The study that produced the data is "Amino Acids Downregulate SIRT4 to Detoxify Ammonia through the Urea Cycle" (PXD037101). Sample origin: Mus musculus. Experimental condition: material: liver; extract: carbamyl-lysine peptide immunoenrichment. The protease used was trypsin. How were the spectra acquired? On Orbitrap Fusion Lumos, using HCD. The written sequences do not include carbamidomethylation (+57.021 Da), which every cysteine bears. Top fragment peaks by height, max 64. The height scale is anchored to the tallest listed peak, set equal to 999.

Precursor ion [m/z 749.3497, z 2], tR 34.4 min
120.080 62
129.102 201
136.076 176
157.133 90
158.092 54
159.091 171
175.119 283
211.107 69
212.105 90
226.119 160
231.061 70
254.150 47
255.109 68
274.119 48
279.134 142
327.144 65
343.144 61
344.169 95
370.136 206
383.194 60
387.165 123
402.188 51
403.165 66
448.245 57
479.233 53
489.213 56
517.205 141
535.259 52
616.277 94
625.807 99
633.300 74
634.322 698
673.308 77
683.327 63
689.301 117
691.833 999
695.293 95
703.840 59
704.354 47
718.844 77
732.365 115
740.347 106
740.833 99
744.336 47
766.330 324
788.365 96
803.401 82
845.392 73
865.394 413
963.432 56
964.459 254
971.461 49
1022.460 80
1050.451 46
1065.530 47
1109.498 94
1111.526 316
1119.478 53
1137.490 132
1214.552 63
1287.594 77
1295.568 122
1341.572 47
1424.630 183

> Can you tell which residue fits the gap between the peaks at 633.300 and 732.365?
For a gap of 99.065, the match is valine (V), with residue mass 99.068.

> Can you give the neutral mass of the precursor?
Neutral mass: 1496.685 Da; formula: (m/z − 1.00728) × 2.

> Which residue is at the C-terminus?
Arginine, i.e. R.

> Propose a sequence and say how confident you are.
DDRFVVACSSWR (confident, 99%)

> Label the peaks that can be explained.
120.080 imm. F | 158.092 y1-NH3 | 159.091 imm. W | 175.119 y1 | 231.061 b2 | 274.119 int(SW) | 344.169 y2-NH3 | 370.136 b3-NH3 | 387.165 b3 | 517.205 b4-NH3 | 535.259 y4 | 616.277 b5-NH3 | 625.807 y10-NH3++ | 633.300 b5 | 634.322 y10++ | 683.327 y11-NH3++ | 691.833 y11++ | 695.293 y5 | 732.365 b6 | 740.347 parent-H2O++ | 740.833 parent-NH3++ | 766.330 y6 | 803.401 b7 | 865.394 y7 | 963.432 b8 | 964.459 y8 | 1050.451 b9 | 1109.498 a10 | 1111.526 y9 | 1119.478 b10-H2O | 1137.490 b10

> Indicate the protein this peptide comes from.
Peroxisomal carnitine O-octanoyltransferase (Crot, Q9DC50), residues 571 to 582.

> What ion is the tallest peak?
m/z 691.833 = y11++; the last 11 residues (DRFVVACSSWR), charge 2+.